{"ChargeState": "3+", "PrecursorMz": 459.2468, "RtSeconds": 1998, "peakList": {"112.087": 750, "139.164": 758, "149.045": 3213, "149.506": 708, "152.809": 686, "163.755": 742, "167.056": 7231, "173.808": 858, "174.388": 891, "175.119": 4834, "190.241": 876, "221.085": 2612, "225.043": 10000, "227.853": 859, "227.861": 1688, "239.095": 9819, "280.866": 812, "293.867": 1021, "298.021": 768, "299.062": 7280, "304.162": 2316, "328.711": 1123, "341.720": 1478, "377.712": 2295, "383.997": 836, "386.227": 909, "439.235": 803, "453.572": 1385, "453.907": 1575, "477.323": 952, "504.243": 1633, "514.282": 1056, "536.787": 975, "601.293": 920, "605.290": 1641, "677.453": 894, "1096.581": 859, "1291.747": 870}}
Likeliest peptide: [+229.1629]-RRNDTAEER
Match confidence: almost certain
Elemental formula: C51[13C]4H95N20[15N]O20
Theoretical neutral mass: 1374.7167 Da
Precursor error: +1.4 ppm
Share of listed intensity explained: 25%
Bonds covered: 5 of 8
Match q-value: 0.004
Fragment annotation: 112.087 (imm. R-NH3) | 175.119 (y1+) | 304.162 (y2+) | 328.711 (b3++) | 377.712 (b4-NH3++) | 386.227 (b4++) | 453.572 (prec-NH3+++) | 453.907 (prec-NH3+++ 13C) | 504.243 (y4+) | 536.787 (b7++) | 605.290 (y5+)

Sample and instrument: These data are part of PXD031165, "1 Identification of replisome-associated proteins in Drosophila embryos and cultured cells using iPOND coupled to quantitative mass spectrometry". Sampled organism(s): Drosophila melanogaster. The sample: extract: iPOND streptavidin pull-down of EdU-labelled nascent chromatin; multiplexed conditions: EdU pulse and thymidine chase replicates. The peptides come from proteins digested with trypsin. Fragmented using HCD.